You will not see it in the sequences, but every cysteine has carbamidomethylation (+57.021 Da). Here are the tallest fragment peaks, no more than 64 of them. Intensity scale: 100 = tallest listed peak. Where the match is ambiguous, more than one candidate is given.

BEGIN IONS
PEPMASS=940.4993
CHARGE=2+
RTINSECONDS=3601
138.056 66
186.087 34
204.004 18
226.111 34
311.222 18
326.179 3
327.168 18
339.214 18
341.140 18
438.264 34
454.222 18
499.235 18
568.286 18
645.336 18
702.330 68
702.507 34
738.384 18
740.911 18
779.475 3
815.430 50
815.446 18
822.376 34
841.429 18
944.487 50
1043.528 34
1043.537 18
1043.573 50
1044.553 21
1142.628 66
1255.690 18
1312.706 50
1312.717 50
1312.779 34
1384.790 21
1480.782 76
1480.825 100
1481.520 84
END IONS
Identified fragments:
645.336 → y5
815.446 → y7
944.487 → y8
1043.573 → y9
1142.628 → y10
1255.690 → y11
1312.717 → y12
1480.825 → y14
740.911 → y14²⁺
186.087 → b3
568.286 → b7
738.384 → b9
341.140 → internal DPAG
Top candidate: GGAVDPAGLVVELGPMEIR
Confidence in the match: very high, 99%
Elemental formula: C82H138N22O26S | Theoretical neutral mass: 1878.9873 Da | Share of listed intensity explained: 38% | Neutral mass: 1878.984 Da | Residues the ladder does not order: G1-A3, V4-D5, P6-A7, L13-G14, P15-R19

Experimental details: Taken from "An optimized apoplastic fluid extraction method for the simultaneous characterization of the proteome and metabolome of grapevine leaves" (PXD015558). This sample is of Vitis vinifera origin. Recorded for this sample: material: leaf apoplastic fluid; extract: apoplastic proteins, methanol/ammonium acetate precipitated, in-gel trypsin digest. Proteins were proteolysed with trypsin. Acquisition was done on TripleTOF 6600.